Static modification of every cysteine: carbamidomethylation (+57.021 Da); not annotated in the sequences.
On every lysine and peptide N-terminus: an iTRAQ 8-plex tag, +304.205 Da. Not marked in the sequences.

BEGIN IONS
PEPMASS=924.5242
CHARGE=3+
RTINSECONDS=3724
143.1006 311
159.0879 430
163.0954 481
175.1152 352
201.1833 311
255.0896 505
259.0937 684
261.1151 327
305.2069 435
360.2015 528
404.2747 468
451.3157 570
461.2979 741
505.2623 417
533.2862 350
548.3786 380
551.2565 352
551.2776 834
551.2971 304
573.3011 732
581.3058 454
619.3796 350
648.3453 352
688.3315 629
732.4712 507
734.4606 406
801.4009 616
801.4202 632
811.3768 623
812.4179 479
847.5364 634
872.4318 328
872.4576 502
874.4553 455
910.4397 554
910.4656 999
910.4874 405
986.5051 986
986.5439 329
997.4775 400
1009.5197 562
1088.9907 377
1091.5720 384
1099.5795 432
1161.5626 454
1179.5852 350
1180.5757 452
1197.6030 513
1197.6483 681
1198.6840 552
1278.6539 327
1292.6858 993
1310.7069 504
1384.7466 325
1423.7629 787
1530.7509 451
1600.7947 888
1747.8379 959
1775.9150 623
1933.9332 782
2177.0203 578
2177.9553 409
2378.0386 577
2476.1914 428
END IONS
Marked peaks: 548.3786 (y2), 734.4606 (y3), 847.5364 (y4), 551.2776 (b2), 648.3453 (b3), 910.4656 (b5), 1009.5197 (b6), 1197.6030 (b8), 1310.7069 (b9), 1423.7629 (b10), 1179.5852 (b8-H2O), 1292.6858 (b9-H2O), 732.4712 (internal LWK)
Best match: MDPYVVTSLIADTTILWKP 99%
Modifications: only the fixed ones; Formula: C115[13C]14H207N27[15N]2O35S; Calculated monoisotopic mass: 2770.5440 Da; Intensity explained: 23%; Cleavages seen: 10 of 18; Protein's organism: Arachis hypogaea; Measured neutral mass: 2770.551 Da; Peptide ends: one end was not made by the enzyme

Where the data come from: In terms of species, the sample is from Arachis hypogaea. Experimental condition: run type: fraction series; material: shell; extract: high-pH reversed-phase peptide fraction; itraq channels: mixed treatment conditions. Digestion: trypsin. These spectra were measured on TripleTOF 5600.